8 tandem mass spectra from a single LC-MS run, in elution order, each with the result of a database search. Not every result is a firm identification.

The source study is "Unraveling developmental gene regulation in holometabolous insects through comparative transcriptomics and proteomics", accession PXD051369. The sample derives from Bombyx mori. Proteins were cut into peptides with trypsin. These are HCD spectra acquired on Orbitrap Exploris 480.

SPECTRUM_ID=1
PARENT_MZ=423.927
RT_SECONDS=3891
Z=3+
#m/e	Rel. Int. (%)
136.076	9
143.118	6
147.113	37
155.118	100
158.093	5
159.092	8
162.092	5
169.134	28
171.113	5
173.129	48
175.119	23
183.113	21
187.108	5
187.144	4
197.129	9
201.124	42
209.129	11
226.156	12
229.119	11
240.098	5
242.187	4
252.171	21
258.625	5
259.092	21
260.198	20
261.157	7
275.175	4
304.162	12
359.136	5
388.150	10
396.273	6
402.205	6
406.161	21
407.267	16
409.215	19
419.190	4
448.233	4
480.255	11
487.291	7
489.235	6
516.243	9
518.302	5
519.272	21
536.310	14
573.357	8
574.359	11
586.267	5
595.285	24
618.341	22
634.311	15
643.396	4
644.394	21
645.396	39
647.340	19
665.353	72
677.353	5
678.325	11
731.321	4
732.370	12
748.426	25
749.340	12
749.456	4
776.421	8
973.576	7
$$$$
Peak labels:
147.113 y1 +K
260.198 y2 +I
748.426 y6
973.576 y8 +PK
487.291 y8^2
197.129 b2 +VP
242.187 y2-18
252.171 b5-18^2
169.134 a2
136.076 Imm-Y
Possible sequences:
#1 VPVPKPYEVIK isolated at M+1 (prob. 0.99)
Calculated mass: 1267.7540 Da
Share of listed intensity explained: 17%
Bond coverage: 5 of 10
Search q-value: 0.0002

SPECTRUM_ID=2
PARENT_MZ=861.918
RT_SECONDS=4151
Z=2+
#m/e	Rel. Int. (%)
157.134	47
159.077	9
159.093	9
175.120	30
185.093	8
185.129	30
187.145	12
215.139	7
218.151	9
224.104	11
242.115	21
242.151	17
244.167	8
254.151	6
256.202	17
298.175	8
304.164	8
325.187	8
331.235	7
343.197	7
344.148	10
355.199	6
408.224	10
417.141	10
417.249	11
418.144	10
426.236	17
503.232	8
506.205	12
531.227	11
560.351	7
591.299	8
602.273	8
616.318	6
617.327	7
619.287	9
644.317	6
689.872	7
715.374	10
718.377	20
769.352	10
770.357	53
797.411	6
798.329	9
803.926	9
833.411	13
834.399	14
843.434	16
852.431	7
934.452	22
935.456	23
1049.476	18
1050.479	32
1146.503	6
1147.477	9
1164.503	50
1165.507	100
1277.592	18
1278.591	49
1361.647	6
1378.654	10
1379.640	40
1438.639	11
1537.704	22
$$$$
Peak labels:
175.120 y1 +R
304.164 y2 +E
417.249 y3 +L
617.327 y5 +AE
718.377 y6 +T
833.411 y7 +D
934.452 y8 +T
1049.476 y9 +D
1164.503 y10 +D
1277.592 y11 +I
1378.654 y12 +T
185.129 b2 +AL
242.151 b3 +G
343.197 b4 +T
1146.503 y10-18
1147.477 y10-17
325.187 b4-18
426.236 b5-18
157.134 a2
344.148 int IDD
935.456 y8 M+1
1050.479 y9 M+1
1165.507 y10 M+1
1278.591 y11 M+1
Possible sequences:
#1 ALGTTIDDTDTAELER isolated at M+2 (prob. 0.99)
Calculated mass: 1719.8163 Da
Share of listed intensity explained: 55%
Bond coverage: 13 of 15
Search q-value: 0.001

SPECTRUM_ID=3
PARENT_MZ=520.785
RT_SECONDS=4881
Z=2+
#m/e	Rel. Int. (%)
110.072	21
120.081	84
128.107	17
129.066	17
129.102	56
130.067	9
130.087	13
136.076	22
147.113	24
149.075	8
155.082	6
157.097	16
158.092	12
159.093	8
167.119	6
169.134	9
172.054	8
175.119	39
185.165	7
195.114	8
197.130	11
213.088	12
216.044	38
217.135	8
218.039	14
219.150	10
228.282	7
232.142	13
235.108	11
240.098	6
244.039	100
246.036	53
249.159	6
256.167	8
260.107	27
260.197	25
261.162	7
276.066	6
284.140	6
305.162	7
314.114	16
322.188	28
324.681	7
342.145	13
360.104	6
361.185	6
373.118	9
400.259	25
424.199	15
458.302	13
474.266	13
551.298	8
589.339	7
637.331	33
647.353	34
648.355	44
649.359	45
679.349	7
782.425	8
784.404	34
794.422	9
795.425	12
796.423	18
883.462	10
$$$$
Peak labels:
175.119 y1 +R
232.142 y2 +G
361.185 y3 +E
474.266 y4 +L
637.331 y5 +Y
784.404 y6 +F
883.462 y7 +V
157.097 b2 +GV
256.167 b3 +V
158.092 y1-17
129.102 a2
120.081 Imm-F
136.076 Imm-Y
Possible sequences:
#1 GVVFYLEGR isolated at M+1 (prob. 0.99)
Calculated mass: 1038.5498 Da
Share of listed intensity explained: 29%
Bond coverage: 7 of 8
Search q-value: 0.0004

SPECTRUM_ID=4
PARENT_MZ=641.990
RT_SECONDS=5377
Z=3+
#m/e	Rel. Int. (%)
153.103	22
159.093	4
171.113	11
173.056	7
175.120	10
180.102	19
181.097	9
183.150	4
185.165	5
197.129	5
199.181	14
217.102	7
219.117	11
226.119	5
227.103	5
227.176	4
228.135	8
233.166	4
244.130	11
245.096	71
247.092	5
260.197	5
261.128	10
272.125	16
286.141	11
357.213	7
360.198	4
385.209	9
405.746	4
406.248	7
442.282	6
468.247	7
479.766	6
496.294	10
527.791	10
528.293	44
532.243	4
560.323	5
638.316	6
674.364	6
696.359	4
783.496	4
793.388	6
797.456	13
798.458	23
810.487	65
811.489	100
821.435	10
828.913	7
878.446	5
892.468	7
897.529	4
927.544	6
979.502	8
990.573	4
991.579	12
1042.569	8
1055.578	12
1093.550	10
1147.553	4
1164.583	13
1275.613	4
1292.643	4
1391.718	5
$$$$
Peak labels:
260.197 y2 +LK
560.323 y4 +HY
674.364 y5 +N
821.435 y6 +F
892.468 y7 +A
979.502 y8 +S
1093.550 y9 +N
1164.583 y10 +A
1292.643 y11 +Q
1391.718 y12 +V
696.359 y12^2
173.056 b2 +N(+0.98)G
272.125 b3 +V
385.209 b4 +L
532.243 b5 +M(+15.99)
1147.553 y10-17
1275.613 y11-17
638.316 y11-17^2
468.247 b5-64
244.130 a3
357.213 a4
Possible sequences:
#1 N(+0.98)GVLM(+15.99)VQANSAFNHYLK isolated at M+1 (prob. 0.90)
Calculated mass: 1921.9356 Da
Share of listed intensity explained: 20%
Bond coverage: 13 of 16

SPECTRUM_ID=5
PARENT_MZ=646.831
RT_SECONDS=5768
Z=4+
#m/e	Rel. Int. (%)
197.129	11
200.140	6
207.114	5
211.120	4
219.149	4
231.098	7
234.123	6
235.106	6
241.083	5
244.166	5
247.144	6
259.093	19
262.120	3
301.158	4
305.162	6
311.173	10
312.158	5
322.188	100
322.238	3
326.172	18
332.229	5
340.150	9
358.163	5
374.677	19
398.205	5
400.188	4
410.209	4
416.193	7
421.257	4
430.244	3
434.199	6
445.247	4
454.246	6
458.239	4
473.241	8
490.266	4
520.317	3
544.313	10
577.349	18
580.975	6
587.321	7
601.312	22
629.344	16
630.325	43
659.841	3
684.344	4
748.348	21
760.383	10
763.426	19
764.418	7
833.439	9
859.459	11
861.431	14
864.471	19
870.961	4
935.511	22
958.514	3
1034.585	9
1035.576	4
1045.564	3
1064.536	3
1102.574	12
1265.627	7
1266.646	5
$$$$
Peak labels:
332.229 y3 +GKK
544.313 y5 +PD
760.383 y7 +DT
859.459 y8 +V
958.514 y9 +V
1045.564 y10 +S
1102.574 y11 +G
1265.627 y12 +Y
454.246 b4
601.312 b5 +F
301.158 b5^2
748.348 b6 +M(+15.99)
374.677 b6^2
861.431 b7 +L
659.841 b11^2
211.120 b2-17
833.439 a7
311.173 int PVN
398.205 int PDGK
458.239 int PVNF
Possible sequences:
#1 ARPEFM(+15.99)LPVNFYGSVVDTPDGKK isolated at M+1 (prob. 0.99)
Calculated mass: 2582.2839 Da
Share of listed intensity explained: 28%
Bond coverage: 12 of 22
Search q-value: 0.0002

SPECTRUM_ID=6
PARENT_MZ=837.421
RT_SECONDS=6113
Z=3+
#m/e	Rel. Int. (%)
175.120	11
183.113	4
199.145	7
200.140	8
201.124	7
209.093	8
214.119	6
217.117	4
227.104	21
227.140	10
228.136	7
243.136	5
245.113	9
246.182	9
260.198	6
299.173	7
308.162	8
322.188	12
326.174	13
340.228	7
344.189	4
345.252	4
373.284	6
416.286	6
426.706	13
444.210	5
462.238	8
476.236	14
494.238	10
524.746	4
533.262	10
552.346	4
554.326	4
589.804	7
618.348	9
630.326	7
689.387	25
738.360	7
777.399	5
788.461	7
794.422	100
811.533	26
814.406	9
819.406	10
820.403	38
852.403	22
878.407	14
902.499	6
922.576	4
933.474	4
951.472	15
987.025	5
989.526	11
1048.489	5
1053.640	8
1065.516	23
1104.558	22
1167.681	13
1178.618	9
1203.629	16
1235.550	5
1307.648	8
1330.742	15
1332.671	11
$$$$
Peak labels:
246.182 y2 +VK
345.252 y3 +V
416.286 y4 +A
618.348 y6 +SD
689.387 y7 +A
788.461 y8 +V
902.499 y9 +N
989.526 y10 +S
1104.558 y11 +D
1203.629 y12 +V
1332.671 y13 +E
494.238 b4
738.360 b6 +PF
852.403 b7 +N
426.706 b7^2
951.472 b8 +V
476.236 b8^2
1065.516 b9 +N
533.262 b9^2
589.804 b10^2 +I
1307.648 b11 +E
1048.489 b9-17
524.746 b9-17^2
Possible sequences:
#1 (+42.01)-LNHSPFNVNIEVDSNVASDAVVK (prob. 0.50)
#2 none of these (prob. 0.50)

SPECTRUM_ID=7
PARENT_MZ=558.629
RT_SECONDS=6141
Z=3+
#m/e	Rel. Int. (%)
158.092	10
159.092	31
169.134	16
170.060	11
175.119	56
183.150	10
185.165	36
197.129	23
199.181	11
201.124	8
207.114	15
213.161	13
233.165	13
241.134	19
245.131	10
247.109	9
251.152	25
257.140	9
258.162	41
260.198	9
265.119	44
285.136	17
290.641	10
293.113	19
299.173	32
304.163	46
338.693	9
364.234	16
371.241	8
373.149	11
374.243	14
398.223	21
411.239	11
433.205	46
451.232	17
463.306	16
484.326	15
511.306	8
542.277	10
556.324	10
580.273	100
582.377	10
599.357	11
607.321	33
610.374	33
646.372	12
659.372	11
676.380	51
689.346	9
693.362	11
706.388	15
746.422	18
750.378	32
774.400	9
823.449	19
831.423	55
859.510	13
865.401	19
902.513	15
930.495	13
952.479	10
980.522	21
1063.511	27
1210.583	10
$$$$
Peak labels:
175.119 y1 +R
304.163 y2 +E
433.205 y3 +E
580.273 y4 +F
290.641 y4^2
693.362 y5 +L
750.378 y6 +G
865.401 y7 +D
1063.511 y9 +PT
1210.583 y10 +F
213.161 b2 +VL
463.306 b4 +LH
610.374 b5 +F
980.522 b9
158.092 y1-17
185.165 a2
582.377 a5
364.234 int LLH
398.223 int LHF
511.306 int LLHF
Possible sequences:
#1 VLLHFPTDGLFEER isolated at M+1 (prob. 0.99)
Calculated mass: 1671.8621 Da
Share of listed intensity explained: 41%
Bond coverage: 10 of 13
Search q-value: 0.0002

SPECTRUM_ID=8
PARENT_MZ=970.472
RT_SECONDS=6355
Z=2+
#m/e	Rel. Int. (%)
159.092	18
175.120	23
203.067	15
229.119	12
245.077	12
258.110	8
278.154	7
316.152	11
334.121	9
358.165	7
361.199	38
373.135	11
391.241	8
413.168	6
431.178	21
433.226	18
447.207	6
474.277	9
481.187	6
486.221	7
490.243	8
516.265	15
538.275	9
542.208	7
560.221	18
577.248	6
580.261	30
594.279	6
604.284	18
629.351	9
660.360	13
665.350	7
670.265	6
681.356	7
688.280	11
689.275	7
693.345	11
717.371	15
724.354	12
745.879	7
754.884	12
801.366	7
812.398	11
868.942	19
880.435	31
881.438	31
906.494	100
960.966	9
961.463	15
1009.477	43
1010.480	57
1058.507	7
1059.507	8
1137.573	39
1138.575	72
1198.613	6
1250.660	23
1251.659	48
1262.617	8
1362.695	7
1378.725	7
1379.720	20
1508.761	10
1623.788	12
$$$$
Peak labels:
175.120 y1 +R
361.199 y2 +W
490.243 y3 +E
604.284 y4 +N
717.371 y5 +I
880.435 y6 +Y
1009.477 y7 +E
1137.573 y8 +K
1250.660 y9 +L
1378.725 y10 +Q
203.067 b2 +SD
316.152 b3 +L
431.178 b4 +D
560.221 b5 +E
688.280 b6 +Q
801.366 b7 +L
1058.507 b9 +KE
413.168 b4-18
542.208 b5-18
670.265 b6-18
358.165 int LDE
373.135 int DEQ
486.221 int LDEQ
159.092 Imm-W
881.438 y6 M+1
1010.480 y7 M+1
1059.507 b9 M+1
1138.575 y8 M+1
1251.659 y9 M+1
1379.720 y10 M+1
Possible sequences:
#1 SDLDEQLKEYINEWR isolated at M+2 (prob. 0.99)
Calculated mass: 1936.9167 Da
Share of listed intensity explained: 59%
Bond coverage: 13 of 14
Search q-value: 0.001